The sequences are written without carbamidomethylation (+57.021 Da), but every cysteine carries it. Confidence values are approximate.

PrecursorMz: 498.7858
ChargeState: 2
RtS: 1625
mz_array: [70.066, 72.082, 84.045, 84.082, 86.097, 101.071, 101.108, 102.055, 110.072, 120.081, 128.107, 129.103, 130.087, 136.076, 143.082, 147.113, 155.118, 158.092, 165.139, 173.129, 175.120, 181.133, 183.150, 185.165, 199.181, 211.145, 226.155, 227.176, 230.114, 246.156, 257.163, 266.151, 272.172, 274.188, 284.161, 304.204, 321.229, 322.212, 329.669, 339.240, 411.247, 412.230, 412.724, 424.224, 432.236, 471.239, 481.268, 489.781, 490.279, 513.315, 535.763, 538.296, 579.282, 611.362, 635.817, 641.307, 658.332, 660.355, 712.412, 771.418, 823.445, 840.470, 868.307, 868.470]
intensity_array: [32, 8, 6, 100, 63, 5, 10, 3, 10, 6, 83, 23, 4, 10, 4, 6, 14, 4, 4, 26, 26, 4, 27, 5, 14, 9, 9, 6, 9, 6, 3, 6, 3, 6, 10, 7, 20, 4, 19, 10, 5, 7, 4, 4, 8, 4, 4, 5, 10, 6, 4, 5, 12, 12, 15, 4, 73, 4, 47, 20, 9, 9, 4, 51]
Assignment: KPLPEAWR
Reliability: 99%
Other candidates: n/a
Molecular formula: C47H73N13O11
Monoisotopic mass: 995.5553 Da
Mass error: +1.8 ppm
Explained intensity: 50%
Bonds covered: 5 of 7
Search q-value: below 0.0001
Source protein: Uncharacterized protein (FUG_LOCUS179025, A0A2H3GVB2)
Order not fixed by the main ion series: P4-E5, A6-W7
Fragment annotation:
m/z 175.120: y1+
m/z 432.236: y3+
m/z 658.332: y5+
m/z 329.669: y5++
m/z 771.418: y6+
m/z 868.470: y7+
m/z 226.155: b2+
m/z 339.240: b3+
m/z 158.092: y1-NH3+
m/z 641.307: y5-NH3+
m/z 321.229: b3-H2O+
m/z 322.212: b3-NH3+
m/z 101.108: a1+
m/z 489.781: p-H2O++
m/z 490.279: p-NH3++
m/z 70.066: P immonium
m/z 84.045: E-H2O immonium
m/z 84.082: K-NH3 immonium
m/z 86.097: L/I immonium
m/z 102.055: E immonium

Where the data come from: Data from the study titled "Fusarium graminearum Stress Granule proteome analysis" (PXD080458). Material from Fusarium graminearum was analysed. Stress granule-enriched fraction separated by SDS-PAGE; bands excised and trypsin digested; EASY-nLC-1000 with PepMap C18, 90 min gradient; Q Exactive, positive mode, data-dependent top-10 HCD. The sample: extract: stress granule-enriched fraction. Enzyme: trypsin. Instrument = Q Exactive.